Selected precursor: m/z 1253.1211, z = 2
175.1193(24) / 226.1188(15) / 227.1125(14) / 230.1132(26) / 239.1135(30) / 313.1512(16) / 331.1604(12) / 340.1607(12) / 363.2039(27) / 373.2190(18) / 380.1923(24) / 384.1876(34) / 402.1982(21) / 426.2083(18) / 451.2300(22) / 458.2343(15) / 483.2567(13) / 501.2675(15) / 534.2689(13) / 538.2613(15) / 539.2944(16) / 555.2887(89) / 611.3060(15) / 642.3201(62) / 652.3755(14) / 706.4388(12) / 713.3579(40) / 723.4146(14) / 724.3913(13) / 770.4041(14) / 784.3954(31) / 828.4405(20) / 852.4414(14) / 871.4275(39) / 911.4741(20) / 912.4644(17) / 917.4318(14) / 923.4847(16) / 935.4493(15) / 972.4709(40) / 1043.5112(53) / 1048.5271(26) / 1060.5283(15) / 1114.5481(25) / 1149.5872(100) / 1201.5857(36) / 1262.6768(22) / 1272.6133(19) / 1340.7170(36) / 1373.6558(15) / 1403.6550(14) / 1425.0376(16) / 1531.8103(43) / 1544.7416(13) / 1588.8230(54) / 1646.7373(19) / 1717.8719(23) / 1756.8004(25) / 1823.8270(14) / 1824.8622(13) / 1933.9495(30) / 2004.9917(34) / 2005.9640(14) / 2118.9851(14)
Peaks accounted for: int(GPA) at 226.1188, y2+ at 227.1125, b2+ at 230.1132, b3-H2O+ at 313.1512, b3+ at 331.1604, b4-H2O+ at 384.1876, b4+ at 402.1982, y4+ at 426.2083, b5-H2O+ at 483.2567, b5+ at 501.2675, y5+ at 539.2944, int(PEAEAL) at 611.3060, y6+ at 652.3755, y7+ at 723.4146, y9+ at 923.4847, y11+ at 1149.5872, y12+ at 1262.6768, y15+ at 1531.8103, y16+ at 1588.8230, y17+ at 1717.8719, y19+ at 1933.9495, y20+ at 2004.9917
Putative IDs:
- TQTAVASEEGPATLPEAEALLAQHA 99%
Molecular formula: C107H173N29O40
Mass error: -4.7 ppm
Backbone bonds with an ion: 16 of 24
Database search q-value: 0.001
Taxon: Mus musculus
Specificity: one end was not made by the enzyme

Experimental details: This sample is of Mus musculus origin. Experimental condition: genotype: wild type. The sample was digested using trypsin. Measured on Q Exactive Plus (HCD).